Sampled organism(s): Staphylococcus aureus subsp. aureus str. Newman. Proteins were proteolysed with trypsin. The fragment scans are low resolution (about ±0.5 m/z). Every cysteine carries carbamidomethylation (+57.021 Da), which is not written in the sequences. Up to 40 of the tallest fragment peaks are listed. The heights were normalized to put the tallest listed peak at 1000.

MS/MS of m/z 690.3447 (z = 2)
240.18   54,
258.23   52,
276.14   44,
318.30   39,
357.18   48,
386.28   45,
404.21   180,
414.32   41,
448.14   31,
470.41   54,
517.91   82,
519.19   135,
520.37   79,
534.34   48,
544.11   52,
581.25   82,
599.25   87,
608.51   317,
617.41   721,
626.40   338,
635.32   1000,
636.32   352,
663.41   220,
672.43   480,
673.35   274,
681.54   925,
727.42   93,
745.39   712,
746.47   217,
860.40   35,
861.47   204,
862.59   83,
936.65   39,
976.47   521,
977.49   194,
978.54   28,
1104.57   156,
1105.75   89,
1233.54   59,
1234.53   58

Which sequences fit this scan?
LSYRDPEDKEK 99%

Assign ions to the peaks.
635.32 -> b5 | 681.54 -> p-18(2+) | 617.41 -> b10(2+) or b5-18 | 745.39 -> y6 | 976.47 -> b8 | 636.32 -> b5 13C | 746.47 -> y6 13C | 861.47 -> b7 | 977.49 -> b8 13C | 404.21 -> y3 | 1104.57 -> b9 | 519.19 -> y4 | 727.42 -> y6-18 | 1105.75 -> b9 13C | 862.59 -> b7 13C | 581.25 -> y9-18(2+) | 1233.54 -> b10 | 1234.53 -> b10 13C | 258.23 -> y2-18 | 386.28 -> y3-18 | 276.14 -> y2 | 318.30 -> b5(2+) | 860.40 -> y7

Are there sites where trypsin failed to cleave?
2 missed, following R4 and K9.

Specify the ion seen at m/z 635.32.
What appears at m/z 635.32 is b5, namely the first 5 residues (LSYRD), charge 1+.

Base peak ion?
The ion b5 accounts for m/z 635.32: the first 5 residues (LSYRD), charge 1+.